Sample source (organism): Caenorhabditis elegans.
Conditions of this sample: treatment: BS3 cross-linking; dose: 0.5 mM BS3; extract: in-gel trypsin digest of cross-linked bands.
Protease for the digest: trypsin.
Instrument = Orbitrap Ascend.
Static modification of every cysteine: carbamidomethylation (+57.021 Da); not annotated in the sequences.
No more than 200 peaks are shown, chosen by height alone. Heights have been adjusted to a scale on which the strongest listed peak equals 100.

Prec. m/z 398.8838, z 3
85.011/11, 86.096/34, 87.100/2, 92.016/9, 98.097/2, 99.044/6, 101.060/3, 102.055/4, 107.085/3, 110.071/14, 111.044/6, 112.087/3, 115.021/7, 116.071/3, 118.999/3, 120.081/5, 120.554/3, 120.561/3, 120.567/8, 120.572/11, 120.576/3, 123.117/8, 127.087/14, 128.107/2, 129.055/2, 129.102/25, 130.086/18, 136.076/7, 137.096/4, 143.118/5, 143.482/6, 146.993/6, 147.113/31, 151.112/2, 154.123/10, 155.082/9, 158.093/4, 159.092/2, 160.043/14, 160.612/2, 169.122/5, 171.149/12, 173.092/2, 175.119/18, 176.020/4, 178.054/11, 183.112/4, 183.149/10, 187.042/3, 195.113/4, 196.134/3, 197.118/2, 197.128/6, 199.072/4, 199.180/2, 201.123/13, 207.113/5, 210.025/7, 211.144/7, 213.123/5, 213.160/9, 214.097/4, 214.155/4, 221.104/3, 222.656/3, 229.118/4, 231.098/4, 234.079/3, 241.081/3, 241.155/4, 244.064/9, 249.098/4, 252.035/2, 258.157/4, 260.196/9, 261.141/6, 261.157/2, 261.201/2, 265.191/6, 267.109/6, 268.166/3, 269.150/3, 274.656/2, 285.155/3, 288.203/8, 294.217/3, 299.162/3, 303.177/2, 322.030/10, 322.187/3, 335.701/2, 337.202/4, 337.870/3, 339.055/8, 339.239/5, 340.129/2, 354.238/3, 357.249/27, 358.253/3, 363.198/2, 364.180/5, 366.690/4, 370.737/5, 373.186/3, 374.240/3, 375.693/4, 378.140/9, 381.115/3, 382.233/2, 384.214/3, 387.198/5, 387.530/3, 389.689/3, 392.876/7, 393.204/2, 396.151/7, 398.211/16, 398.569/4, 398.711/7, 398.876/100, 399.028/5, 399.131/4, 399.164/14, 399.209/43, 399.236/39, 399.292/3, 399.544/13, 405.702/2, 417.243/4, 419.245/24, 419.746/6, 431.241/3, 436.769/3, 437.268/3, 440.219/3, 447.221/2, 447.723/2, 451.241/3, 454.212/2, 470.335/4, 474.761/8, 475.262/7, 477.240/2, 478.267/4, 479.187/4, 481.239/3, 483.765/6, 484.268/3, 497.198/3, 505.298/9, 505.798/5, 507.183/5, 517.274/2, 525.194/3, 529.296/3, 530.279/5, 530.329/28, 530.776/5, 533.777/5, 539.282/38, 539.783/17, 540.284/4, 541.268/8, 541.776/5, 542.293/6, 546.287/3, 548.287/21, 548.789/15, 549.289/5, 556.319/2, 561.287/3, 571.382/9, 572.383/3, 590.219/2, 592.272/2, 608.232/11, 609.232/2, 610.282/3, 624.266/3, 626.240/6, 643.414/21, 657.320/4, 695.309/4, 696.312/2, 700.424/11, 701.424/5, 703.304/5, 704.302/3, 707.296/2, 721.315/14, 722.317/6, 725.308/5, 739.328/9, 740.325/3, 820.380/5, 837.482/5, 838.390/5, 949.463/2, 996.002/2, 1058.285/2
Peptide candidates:
1. VEEHETLPLK [99%]
Molecular formula: C53H87N13O18 | Calculated monoisotopic mass: 1193.6292 Da | Precursor error: +0.3 ppm | Matched intensity: 31% | Backbone bonds with an ion: 9 of 9 | Taxon: Caenorhabditis elegans | Precursor neutral mass: 1193.630 Da
Annotated peaks: L/I immonium at 86.096; L/I immonium isotope at 87.100; E immonium at 102.055; H immonium at 110.071; y1-18 at 129.102; y1-17 at 130.086; y1 at 147.113; a2 at 201.123; b2 at 229.118; y2 at 260.196; y2 isotope at 261.201; y3-18 at 339.239; y3 at 357.249; y3 isotope at 358.253; int EEH-18 at 378.140; parent-18^3+ at 392.876; parent-17^3+ at 393.204; int EEH at 396.151; y7^2+ at 419.245; y7^2+ isotope at 419.746; y4 at 470.335; y8-18^2+ at 474.761; y8-18^2+ isotope at 475.262; int HETL at 481.239; y8^2+ at 483.765; y8^2+ isotope at 484.268; int EHET at 497.198; int EEHE at 525.194; y9-18^2+ at 539.282; y9-18^2+ isotope at 539.783; y9-18^2+ 2nd isotope at 540.284; y9^2+ at 548.287; y9^2+ isotope at 548.789; y9^2+ 2nd isotope at 549.289; y5 at 571.382; y5 isotope at 572.383; b5 at 624.266; y6 at 700.424; y6 isotope at 701.424; b6-18 at 707.296; b6 at 725.308; b7-18 at 820.380; y7 at 837.482; b7 at 838.390